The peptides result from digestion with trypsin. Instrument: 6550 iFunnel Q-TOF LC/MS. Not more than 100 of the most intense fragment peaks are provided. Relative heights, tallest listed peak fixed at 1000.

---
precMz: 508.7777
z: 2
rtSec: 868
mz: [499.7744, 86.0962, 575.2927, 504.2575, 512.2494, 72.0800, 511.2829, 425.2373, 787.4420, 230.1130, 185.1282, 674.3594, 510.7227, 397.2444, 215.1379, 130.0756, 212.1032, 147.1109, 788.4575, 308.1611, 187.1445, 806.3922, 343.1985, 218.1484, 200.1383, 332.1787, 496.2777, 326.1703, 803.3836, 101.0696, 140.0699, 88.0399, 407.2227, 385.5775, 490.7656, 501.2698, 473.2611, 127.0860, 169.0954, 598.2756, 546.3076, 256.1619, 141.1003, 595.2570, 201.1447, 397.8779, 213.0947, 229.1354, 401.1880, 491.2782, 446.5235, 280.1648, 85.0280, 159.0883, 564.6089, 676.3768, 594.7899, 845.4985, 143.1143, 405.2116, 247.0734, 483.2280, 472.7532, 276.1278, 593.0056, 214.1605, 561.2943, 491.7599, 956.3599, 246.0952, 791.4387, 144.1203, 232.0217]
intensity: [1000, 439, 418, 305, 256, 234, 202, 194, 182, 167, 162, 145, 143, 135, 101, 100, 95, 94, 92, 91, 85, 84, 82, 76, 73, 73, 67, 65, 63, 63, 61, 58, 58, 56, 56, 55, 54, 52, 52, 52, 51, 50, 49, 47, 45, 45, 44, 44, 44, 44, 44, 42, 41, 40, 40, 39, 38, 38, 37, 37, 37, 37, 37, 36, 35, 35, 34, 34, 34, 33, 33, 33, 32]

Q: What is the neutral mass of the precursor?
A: By the relation M = (m/z − 1.00728) × 2, M is 1015.541 Da.

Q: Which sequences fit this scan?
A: QTLVAGNWK, probability 99%

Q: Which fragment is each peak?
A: 499.7744 (parent-H2O^2+); 86.0962 (L/I immonium); 575.2927 (y5); 504.2575 (y4); 72.0800 (V immonium); 425.2373 (b4-NH3); 787.4420 (y7); 230.1130 (b2); 674.3594 (y6); 215.1379 (internal TL); 212.1032 (b2-H2O); 147.1109 (y1); 187.1445 (internal TL-CO); 343.1985 (b3); 496.2777 (b5-NH3); 326.1703 (b3-NH3); 101.0696 (a1)

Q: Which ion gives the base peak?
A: What appears at m/z 499.7744 is parent-H2O^2+, namely the whole peptide after loss of water.

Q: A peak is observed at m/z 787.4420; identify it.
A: It is y7 at m/z 787.4420: the last 7 residues (LVAGNWK), charge 1+.